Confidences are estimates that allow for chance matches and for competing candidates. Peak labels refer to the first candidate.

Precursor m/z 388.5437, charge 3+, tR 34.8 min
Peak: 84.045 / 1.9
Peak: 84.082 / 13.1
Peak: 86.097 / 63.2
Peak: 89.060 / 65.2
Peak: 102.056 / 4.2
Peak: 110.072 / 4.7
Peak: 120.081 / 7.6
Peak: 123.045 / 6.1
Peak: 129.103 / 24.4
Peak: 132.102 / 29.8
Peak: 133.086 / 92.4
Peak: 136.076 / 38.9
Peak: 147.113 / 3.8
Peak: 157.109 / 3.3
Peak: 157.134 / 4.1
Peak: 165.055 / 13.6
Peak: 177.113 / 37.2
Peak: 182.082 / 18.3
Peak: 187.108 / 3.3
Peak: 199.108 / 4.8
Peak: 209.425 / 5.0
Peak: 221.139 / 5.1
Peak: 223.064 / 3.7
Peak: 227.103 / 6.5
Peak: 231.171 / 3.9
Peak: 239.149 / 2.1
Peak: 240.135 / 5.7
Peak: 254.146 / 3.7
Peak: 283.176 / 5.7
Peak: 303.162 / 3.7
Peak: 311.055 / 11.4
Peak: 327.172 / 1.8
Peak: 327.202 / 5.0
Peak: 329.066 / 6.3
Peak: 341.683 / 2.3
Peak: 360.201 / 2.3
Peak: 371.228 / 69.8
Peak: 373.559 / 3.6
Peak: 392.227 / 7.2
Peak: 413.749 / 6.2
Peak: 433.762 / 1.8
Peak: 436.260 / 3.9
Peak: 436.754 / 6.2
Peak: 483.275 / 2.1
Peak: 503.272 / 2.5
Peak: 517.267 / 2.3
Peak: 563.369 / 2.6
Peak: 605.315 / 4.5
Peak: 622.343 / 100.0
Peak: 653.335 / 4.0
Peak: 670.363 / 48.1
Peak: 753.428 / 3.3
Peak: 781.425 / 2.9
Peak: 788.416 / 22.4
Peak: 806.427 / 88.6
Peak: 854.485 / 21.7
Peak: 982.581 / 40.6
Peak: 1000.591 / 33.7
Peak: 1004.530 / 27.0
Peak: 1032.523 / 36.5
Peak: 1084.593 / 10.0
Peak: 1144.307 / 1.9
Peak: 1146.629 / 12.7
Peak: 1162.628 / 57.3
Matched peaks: 84.045: imm E-H2O, 86.097: imm L/I, 102.056: imm E, 132.102: y_1, 303.162: b_5-NH3++, 360.201: b_6++, 605.315: b_5-NH3, 622.343: b_5, 788.416: b_7-H2O, 806.427: b_7, 1004.530: a_9, 1032.523: b_9
What it could be: {"RPRPDPSPEI": "good, 90%"}
PTMs: none
Chemical formula: C50H82N16O16
Bonds covered: 4 of 9
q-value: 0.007
Protein match: NADH dehydrogenase [ubiquinone] 1 alpha subcomplex subunit 8 (NDUFA8, P51970)
Organism: Homo sapiens
Order not fixed by the main ion series: R1-D5, P8-E9

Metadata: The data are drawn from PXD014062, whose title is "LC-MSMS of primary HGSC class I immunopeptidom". The specimen is from Homo sapiens. Enzyme field: none; sample not digested. Which instrument? Q Exactive HF.